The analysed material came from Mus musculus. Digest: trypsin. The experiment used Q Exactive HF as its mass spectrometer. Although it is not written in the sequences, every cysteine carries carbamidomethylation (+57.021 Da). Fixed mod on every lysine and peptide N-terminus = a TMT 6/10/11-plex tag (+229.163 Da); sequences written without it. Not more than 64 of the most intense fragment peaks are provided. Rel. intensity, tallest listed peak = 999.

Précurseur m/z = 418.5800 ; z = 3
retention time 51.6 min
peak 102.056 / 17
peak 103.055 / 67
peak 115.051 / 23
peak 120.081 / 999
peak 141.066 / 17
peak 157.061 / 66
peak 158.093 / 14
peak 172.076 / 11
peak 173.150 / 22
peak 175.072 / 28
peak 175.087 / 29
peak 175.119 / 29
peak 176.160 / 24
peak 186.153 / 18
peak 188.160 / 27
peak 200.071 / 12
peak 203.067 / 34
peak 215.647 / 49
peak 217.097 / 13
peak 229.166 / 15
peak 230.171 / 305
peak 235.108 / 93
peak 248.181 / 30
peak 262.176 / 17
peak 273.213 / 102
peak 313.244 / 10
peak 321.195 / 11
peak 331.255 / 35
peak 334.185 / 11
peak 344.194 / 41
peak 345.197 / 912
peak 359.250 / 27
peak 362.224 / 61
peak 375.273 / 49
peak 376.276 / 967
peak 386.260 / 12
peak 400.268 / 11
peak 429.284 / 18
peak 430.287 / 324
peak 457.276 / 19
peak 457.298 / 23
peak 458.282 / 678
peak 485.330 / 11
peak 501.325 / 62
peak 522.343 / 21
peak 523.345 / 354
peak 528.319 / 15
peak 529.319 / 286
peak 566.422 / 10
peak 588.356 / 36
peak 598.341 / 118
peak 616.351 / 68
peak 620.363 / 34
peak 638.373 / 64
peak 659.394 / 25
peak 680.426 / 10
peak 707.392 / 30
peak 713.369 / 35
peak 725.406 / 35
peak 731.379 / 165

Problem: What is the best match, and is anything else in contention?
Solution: DIASDFK [0.99]

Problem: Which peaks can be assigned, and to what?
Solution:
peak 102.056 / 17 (?)
peak 103.055 / 67 (?)
peak 115.051 / 23 (?)
peak 120.081 / 999 (F immonium)
peak 141.066 / 17 (?)
peak 157.061 / 66 (?)
peak 158.093 / 14 (?)
peak 172.076 / 11 (?)
peak 173.150 / 22 (?)
peak 175.072 / 28 (int(SD-CO))
peak 175.087 / 29 (?)
peak 175.119 / 29 (?)
peak 176.160 / 24 (?)
peak 186.153 / 18 (?)
peak 188.160 / 27 (?)
peak 200.071 / 12 (?)
peak 203.067 / 34 (int(SD))
peak 215.647 / 49 (?)
peak 217.097 / 13 (?)
peak 229.166 / 15 (?)
peak 230.171 / 305 (whole tag)
peak 235.108 / 93 (?)
peak 248.181 / 30 (?)
peak 262.176 / 17 (y2(2+))
peak 273.213 / 102 (?)
peak 313.244 / 10 (?)
peak 321.195 / 11 (?)
peak 331.255 / 35 (?)
peak 334.185 / 11 (?)
peak 344.194 / 41 (?)
peak 345.197 / 912 (b1)
peak 359.250 / 27 (y1-NH3)
peak 362.224 / 61 (?)
peak 375.273 / 49 (?)
peak 376.276 / 967 (y1)
peak 386.260 / 12 (?)
peak 400.268 / 11 (?)
peak 429.284 / 18 (?)
peak 430.287 / 324 (a2)
peak 457.276 / 19 (?)
peak 457.298 / 23 (?)
peak 458.282 / 678 (b2)
peak 485.330 / 11 (?)
peak 501.325 / 62 (a3)
peak 522.343 / 21 (?)
peak 523.345 / 354 (y2)
peak 528.319 / 15 (?)
peak 529.319 / 286 (b3)
peak 566.422 / 10 (?)
peak 588.356 / 36 (a4)
peak 598.341 / 118 (b4-H2O)
peak 616.351 / 68 (b4)
peak 620.363 / 34 (y3-H2O)
peak 638.373 / 64 (y3)
peak 659.394 / 25 (?)
peak 680.426 / 10 (?)
peak 707.392 / 30 (y4-H2O)
peak 713.369 / 35 (b5-H2O)
peak 725.406 / 35 (y4)
peak 731.379 / 165 (b5)

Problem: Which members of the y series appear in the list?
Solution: y1, y2, y3 and y4.

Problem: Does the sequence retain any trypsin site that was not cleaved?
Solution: None.

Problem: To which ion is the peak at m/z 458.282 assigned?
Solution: Assignment for m/z 458.282: b2, i.e. the first 2 residues (DI), charge 1+.

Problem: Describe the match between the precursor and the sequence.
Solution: The calculated m/z is 418.5762, so the error is +9.0 ppm.